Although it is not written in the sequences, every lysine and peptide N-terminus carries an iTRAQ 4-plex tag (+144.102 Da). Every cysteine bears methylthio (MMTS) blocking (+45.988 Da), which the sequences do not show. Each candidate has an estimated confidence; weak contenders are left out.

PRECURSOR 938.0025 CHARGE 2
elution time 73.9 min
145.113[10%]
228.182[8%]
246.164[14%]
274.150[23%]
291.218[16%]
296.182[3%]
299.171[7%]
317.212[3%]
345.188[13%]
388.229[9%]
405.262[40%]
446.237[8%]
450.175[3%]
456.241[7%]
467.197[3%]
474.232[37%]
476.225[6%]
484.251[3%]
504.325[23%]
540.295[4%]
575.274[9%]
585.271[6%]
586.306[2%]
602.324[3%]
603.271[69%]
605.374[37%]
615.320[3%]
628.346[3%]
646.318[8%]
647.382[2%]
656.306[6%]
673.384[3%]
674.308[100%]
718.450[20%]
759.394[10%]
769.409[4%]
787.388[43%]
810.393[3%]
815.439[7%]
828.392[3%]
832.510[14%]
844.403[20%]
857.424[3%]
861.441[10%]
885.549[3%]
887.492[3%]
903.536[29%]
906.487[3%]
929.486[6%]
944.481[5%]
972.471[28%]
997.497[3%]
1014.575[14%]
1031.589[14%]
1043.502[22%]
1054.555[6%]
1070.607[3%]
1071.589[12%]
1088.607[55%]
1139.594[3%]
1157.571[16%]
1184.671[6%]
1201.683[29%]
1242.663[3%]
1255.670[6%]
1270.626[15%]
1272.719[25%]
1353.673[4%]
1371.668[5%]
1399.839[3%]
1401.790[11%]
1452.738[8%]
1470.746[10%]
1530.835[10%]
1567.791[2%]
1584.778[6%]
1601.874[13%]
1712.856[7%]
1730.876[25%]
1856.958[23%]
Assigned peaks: [(291.22, "y1"), (405.26, "y2"), (504.33, "y3"), (605.37, "y4"), (718.45, "y5"), (832.51, "y6"), (903.54, "y7"), (1031.59, "y8"), (1088.61, "y9"), (1201.68, "y10"), (1272.72, "y11"), (1401.79, "y12"), (1530.84, "y13"), (1601.87, "y14"), (274.15, "b1"), (345.19, "b2"), (474.23, "b3"), (603.27, "b4"), (674.31, "b5"), (787.39, "b6"), (844.40, "b7"), (972.47, "b8"), (1043.50, "b9"), (1157.57, "b10"), (1270.63, "b11"), (1371.67, "b12"), (1470.75, "b13"), (1584.78, "b14"), (388.23, "y2-17"), (1014.58, "y8-17"), (1070.61, "y9-18"), (1071.59, "y9-17"), (1184.67, "y10-17"), (585.27, "b4-18"), (656.31, "b5-18"), (1353.67, "b12-18"), (1452.74, "b13-18"), (1567.79, "b14-17"), (446.24, "a3"), (575.27, "a4"), (646.32, "a5"), (759.39, "a6"), (944.48, "a8"), (929.49, "precursor-17^2"), (299.17, "internal LGQ")]
Best match: EAEEALGQANITVNK
Estimated confidence: 99%
Competing matches: nothing close
Modified residues: only the fixed ones | Formula: C74[13C]6H135N21[15N]2O28 | Error: -4.5 ppm | Share of listed intensity explained: 81% | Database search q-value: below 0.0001 | Organism: Acidithiobacillus ferrooxidans | Observed mass: 1873.990 Da | Residues the ladder does not order: none

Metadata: Sample species: Acidithiobacillus ferrooxidans ATCC 53993. Cells washed, sonicated; proteins precipitated, reduced (TCEP), alkylated (MMTS), trypsin-digested, iTRAQ 4-plex labelled (114 control, 115 adapted 100 mM CdSO4, 116 75 mM CdSO4 shock), pooled; nanoLC C18 250 min gradient, TripleTOF 5600 IDA. Conditions of this sample: strain: ATCC 53993; material: cells; itraq mix: control (114), adapted to 100 mM CdSO4 (115), 60 min shock in 75 mM CdSO4 (116). Peptides were produced with trypsin as the protease. The spectra were recorded on TripleTOF 5600.